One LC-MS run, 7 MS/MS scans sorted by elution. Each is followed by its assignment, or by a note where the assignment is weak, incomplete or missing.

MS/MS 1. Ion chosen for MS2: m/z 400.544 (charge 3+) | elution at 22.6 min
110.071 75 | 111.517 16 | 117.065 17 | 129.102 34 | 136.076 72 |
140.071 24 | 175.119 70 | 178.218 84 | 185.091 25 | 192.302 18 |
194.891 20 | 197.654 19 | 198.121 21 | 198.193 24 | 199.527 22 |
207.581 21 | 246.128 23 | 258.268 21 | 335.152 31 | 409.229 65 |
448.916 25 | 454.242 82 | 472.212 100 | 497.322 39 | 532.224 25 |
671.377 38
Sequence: unidentified

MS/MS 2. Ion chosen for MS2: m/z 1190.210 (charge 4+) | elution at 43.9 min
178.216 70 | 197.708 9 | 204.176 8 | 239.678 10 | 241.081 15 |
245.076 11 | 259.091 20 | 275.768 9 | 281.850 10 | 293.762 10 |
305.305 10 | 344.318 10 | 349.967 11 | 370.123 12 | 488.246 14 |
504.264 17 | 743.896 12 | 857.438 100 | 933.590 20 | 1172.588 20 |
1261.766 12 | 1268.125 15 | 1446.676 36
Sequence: no reliable match

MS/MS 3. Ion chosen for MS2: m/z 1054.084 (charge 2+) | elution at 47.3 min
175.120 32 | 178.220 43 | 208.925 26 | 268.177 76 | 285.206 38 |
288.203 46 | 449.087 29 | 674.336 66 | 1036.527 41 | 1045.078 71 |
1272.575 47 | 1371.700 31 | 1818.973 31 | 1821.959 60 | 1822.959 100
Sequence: none found

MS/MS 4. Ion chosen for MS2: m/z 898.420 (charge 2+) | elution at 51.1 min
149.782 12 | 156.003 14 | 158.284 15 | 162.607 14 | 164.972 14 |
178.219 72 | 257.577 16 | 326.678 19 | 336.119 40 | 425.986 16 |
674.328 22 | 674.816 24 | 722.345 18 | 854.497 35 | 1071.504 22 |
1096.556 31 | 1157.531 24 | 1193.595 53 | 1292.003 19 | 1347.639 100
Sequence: GDYLPETTRPQEMMK [weak, 60%]
What each peak is: 1347.639 [y11]; 336.119 [b3]; 674.328 [y11²⁺]; 722.345 [y12-NH3²⁺]

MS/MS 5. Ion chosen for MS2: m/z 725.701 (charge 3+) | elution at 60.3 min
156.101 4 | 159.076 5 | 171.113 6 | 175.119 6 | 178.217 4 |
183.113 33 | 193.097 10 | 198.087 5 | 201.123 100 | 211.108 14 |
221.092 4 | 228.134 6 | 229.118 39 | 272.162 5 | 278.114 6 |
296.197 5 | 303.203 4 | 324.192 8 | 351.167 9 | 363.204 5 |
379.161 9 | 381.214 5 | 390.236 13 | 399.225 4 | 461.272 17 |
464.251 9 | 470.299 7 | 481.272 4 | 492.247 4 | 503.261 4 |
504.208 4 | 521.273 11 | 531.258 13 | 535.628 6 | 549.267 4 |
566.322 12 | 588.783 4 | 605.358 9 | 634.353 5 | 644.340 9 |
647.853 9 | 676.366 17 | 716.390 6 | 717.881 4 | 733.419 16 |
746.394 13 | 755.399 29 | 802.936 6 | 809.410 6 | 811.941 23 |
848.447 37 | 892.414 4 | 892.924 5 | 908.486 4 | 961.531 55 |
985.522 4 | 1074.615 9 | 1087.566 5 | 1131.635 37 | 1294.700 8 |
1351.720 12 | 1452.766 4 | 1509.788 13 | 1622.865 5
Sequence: unassigned

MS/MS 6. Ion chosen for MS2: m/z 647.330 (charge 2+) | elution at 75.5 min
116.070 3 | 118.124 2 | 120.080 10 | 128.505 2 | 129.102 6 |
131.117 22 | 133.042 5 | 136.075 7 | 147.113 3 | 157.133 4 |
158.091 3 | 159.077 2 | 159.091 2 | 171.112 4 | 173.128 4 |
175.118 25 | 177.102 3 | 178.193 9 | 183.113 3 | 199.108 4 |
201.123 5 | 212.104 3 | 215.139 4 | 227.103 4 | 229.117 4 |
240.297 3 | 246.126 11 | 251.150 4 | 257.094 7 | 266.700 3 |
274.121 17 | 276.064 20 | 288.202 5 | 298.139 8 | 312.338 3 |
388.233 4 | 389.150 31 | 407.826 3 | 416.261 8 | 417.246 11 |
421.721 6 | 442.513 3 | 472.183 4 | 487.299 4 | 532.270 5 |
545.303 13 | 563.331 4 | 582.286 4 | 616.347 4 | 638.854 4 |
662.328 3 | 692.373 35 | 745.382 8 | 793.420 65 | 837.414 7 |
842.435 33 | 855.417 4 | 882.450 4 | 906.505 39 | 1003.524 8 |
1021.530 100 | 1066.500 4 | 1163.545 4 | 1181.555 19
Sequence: no peptide assigned
A peptide near this m/z would explain some peaks: LC(+57.02)DLTFEQIR, charge 2, m/z 647.83; its peaks: 175.118 [y1]; 274.121 [b2]; 288.202 [y2]; 389.150 [b3]; 416.261 [y3]; 545.303 [y4]; 692.373 [y5]; 793.420 [y6]; 906.505 [y7]; 1021.530 [y8]; 1181.555 [y9]

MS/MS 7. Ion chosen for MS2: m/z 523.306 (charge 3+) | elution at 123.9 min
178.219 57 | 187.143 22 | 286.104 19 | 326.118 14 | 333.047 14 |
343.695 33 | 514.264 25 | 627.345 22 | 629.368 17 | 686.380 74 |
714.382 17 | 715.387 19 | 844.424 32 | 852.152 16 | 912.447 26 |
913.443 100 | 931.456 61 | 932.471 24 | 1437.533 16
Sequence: unassigned

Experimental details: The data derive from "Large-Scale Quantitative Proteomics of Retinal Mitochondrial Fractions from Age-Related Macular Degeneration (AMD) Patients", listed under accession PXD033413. Taxonomy: Homo sapiens. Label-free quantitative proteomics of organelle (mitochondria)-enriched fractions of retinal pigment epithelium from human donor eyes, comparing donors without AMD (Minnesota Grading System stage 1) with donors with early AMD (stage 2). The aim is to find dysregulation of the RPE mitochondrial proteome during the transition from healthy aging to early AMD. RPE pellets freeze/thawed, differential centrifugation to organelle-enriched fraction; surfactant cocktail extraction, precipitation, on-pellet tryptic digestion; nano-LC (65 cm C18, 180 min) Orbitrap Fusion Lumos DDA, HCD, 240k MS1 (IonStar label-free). Experimental condition: material: retinal pigment epithelium, organelle-enriched fraction; clinical group: no AMD (Minnesota Grading System stage 1). The digesting enzyme was trypsin. Run on Orbitrap Fusion Lumos.